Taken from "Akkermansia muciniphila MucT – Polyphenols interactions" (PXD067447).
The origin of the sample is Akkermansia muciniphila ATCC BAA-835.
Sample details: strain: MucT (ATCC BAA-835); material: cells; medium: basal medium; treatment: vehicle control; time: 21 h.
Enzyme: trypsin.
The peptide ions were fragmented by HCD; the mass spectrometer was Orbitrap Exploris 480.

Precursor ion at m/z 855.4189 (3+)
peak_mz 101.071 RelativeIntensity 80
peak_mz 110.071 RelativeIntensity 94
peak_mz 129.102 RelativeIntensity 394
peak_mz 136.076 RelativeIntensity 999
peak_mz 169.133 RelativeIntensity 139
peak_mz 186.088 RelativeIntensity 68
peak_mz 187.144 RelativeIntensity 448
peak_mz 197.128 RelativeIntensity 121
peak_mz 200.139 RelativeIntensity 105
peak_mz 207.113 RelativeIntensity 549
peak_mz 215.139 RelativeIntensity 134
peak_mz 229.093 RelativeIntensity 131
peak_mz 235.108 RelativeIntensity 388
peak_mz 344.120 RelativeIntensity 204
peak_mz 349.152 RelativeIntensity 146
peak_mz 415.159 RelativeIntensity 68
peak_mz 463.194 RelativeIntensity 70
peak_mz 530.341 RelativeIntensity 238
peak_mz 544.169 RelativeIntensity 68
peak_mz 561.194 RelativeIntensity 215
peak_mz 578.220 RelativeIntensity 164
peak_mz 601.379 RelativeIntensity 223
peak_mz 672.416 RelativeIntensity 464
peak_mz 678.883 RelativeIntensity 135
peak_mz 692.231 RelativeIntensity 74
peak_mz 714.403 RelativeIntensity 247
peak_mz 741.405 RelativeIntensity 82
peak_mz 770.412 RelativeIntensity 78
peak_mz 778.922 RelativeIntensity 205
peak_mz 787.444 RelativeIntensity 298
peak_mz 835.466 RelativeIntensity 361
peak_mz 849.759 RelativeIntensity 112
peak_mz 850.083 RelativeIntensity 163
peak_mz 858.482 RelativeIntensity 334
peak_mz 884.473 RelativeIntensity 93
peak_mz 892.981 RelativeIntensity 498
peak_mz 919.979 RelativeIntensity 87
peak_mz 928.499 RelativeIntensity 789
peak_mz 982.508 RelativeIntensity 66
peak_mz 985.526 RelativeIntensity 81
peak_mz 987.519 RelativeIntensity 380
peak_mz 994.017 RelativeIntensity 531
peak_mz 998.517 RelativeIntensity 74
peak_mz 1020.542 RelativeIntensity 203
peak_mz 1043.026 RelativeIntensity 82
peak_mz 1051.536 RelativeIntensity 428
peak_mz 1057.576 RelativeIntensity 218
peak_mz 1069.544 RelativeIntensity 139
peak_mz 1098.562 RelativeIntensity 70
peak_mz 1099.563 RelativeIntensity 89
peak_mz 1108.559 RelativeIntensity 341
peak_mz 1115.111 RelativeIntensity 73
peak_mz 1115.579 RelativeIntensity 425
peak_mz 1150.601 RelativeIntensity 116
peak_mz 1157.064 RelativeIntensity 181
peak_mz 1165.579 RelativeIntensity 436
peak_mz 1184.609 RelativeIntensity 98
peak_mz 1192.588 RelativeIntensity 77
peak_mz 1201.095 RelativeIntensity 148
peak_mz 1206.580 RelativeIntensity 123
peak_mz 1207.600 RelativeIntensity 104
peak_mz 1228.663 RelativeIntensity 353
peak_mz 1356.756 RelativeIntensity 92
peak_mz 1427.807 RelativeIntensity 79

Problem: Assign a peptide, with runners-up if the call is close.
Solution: YANNDMADLEAKLQEADAAGARVK (prob. 0.99)

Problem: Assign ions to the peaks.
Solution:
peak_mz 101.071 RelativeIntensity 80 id Q immonium
peak_mz 110.071 RelativeIntensity 94 id ?
peak_mz 129.102 RelativeIntensity 394 id y1-H2O+
peak_mz 136.076 RelativeIntensity 999 id Y immonium
peak_mz 169.133 RelativeIntensity 139 id ?
peak_mz 186.088 RelativeIntensity 68 id AN internal
peak_mz 187.144 RelativeIntensity 448 id ?
peak_mz 197.128 RelativeIntensity 121 id ?
peak_mz 200.139 RelativeIntensity 105 id AK internal
peak_mz 207.113 RelativeIntensity 549 id a2+
peak_mz 215.139 RelativeIntensity 134 id ?
peak_mz 229.093 RelativeIntensity 131 id NN internal
peak_mz 235.108 RelativeIntensity 388 id b2+
peak_mz 344.120 RelativeIntensity 204 id NND internal
peak_mz 349.152 RelativeIntensity 146 id b3+
peak_mz 415.159 RelativeIntensity 68 id ANND internal
peak_mz 463.194 RelativeIntensity 70 id b4+
peak_mz 530.341 RelativeIntensity 238 id y5+
peak_mz 544.169 RelativeIntensity 68 id ?
peak_mz 561.194 RelativeIntensity 215 id b5-NH3+
peak_mz 578.220 RelativeIntensity 164 id b5+
peak_mz 601.379 RelativeIntensity 223 id y6+
peak_mz 672.416 RelativeIntensity 464 id y7+
peak_mz 678.883 RelativeIntensity 135 id y13++
peak_mz 692.231 RelativeIntensity 74 id b6-NH3+
peak_mz 714.403 RelativeIntensity 247 id y14++
peak_mz 741.405 RelativeIntensity 82 id ?
peak_mz 770.412 RelativeIntensity 78 id y8-NH3+
peak_mz 778.922 RelativeIntensity 205 id y15++
peak_mz 787.444 RelativeIntensity 298 id y8+
peak_mz 835.466 RelativeIntensity 361 id y16++
peak_mz 849.759 RelativeIntensity 112 id ?
peak_mz 850.083 RelativeIntensity 163 id ?
peak_mz 858.482 RelativeIntensity 334 id y9+
peak_mz 884.473 RelativeIntensity 93 id y17-NH3++
peak_mz 892.981 RelativeIntensity 498 id y17++
peak_mz 919.979 RelativeIntensity 87 id y18-NH3++
peak_mz 928.499 RelativeIntensity 789 id y18++
peak_mz 982.508 RelativeIntensity 66 id ?
peak_mz 985.526 RelativeIntensity 81 id ?
peak_mz 987.519 RelativeIntensity 380 id y10+
peak_mz 994.017 RelativeIntensity 531 id y19++
peak_mz 998.517 RelativeIntensity 74 id ?
peak_mz 1020.542 RelativeIntensity 203 id ?
peak_mz 1043.026 RelativeIntensity 82 id y20-NH3++
peak_mz 1051.536 RelativeIntensity 428 id y20++
peak_mz 1057.576 RelativeIntensity 218 id ?
peak_mz 1069.544 RelativeIntensity 139 id ?
peak_mz 1098.562 RelativeIntensity 70 id y11-NH3+
peak_mz 1099.563 RelativeIntensity 89 id y11-NH3+ 13C
peak_mz 1108.559 RelativeIntensity 341 id y21++
peak_mz 1115.111 RelativeIntensity 73 id ?
peak_mz 1115.579 RelativeIntensity 425 id y11+
peak_mz 1150.601 RelativeIntensity 116 id ?
peak_mz 1157.064 RelativeIntensity 181 id y22-NH3++
peak_mz 1165.579 RelativeIntensity 436 id y22++
peak_mz 1184.609 RelativeIntensity 98 id ?
peak_mz 1192.588 RelativeIntensity 77 id y23-NH3++
peak_mz 1201.095 RelativeIntensity 148 id y23++
peak_mz 1206.580 RelativeIntensity 123 id ?
peak_mz 1207.600 RelativeIntensity 104 id ?
peak_mz 1228.663 RelativeIntensity 353 id y12+
peak_mz 1356.756 RelativeIntensity 92 id y13+
peak_mz 1427.807 RelativeIntensity 79 id y14+

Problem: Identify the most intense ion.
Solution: Ion Y immonium is the peak at m/z 136.076: the immonium ion of tyrosine.

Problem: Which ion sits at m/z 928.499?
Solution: The annotation at m/z 928.499 is y18++, which stands for the last 18 residues (ADLEAKLQEADAAGARVK), charge 2+.

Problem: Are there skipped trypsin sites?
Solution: 2 found, after K12 and R22.

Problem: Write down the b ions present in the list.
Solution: b2, b3, b4 and b5.